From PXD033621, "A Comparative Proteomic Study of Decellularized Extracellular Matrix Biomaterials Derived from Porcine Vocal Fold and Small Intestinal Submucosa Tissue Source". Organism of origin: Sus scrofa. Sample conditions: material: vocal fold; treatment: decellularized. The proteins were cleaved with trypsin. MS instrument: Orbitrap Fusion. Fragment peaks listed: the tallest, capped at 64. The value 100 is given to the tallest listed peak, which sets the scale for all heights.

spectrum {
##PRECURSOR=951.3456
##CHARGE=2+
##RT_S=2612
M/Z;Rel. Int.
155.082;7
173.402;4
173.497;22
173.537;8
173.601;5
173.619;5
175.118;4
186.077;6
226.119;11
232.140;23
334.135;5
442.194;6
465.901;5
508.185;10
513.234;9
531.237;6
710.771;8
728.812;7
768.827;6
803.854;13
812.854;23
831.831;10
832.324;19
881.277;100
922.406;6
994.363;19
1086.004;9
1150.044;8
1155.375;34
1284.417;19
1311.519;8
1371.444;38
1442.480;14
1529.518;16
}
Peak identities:
175.118,y(1)
232.140,y(2)
508.185,y(4)
881.277,y(7)
994.363,y(8)
1155.375,y(9)
1284.417,y(10)
1371.444,y(11)
1442.480,y(12)
1529.518,y(13)
531.237,b(6)
155.082,b(2)-H2O
226.119,b(3)-H2O
442.194,b(5)-H2O
513.234,b(6)-H2O
Proposed sequence: ATAESASEC(cm)LPC(cm)DC(cm)N(deam)GR
Confidence in the match: 0.99
PTMs: carboxymethylation on C9, carboxymethylation on C12, carboxymethylation on C14 and deamidation on N15
Calculated mass: 1900.6761 Da
Mass error: +0.3 ppm
Intensity explained: 64%
Residues whose order the peaks leave open: A1-E4, P11-D13, C14-N15